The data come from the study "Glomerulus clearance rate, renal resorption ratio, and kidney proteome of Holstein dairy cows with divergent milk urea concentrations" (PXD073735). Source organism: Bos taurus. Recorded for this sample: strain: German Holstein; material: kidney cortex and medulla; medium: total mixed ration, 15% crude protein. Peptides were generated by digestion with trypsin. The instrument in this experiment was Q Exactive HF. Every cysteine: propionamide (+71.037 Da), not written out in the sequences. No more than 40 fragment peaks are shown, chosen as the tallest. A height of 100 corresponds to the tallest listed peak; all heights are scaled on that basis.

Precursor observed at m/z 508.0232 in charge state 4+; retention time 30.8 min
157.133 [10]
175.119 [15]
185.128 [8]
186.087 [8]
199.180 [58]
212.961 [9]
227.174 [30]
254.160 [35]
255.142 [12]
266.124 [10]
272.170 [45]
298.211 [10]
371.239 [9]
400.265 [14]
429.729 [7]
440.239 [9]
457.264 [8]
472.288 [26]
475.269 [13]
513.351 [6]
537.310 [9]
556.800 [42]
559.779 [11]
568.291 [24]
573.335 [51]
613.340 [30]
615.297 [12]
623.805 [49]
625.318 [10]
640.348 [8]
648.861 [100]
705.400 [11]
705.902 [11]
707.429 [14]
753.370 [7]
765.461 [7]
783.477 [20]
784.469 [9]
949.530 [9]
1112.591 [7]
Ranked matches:
#1 RPWQGQVEHQPLTTVPR (0.99)
PTMs: none; Formula: C90H141N29O25; Precursor mass error: -0.8 ppm; Cleavages seen: 12 of 16; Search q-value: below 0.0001; Taxon: Bos taurus; Order not fixed by the main ion series: R1-P2, V7-H9, P11-L12
Peak identities: y(1) (175.119), y(2) (272.170), y(3) (371.239), y(4) (472.288), y(5) (573.335), y(7) (783.477), b(2) (254.160), b(3) (440.239), b(4) (568.291), b(5) (625.318), b(6) (753.370), b(9)++ (559.779), b(10)++ (623.805), y(2)-NH3 (255.142), y(7)-H2O (765.461), b(10)-NH3++ (615.297), internal-QG (186.087), internal-HQ (266.124)
Probably mixed in: LLALYNQGHIKPR (3+), giving b(2) (227.174), b(3) (298.211), y(3) (400.265), y(4) (513.351), y(6) (707.429), y(8) (949.530), y(9) (1112.591)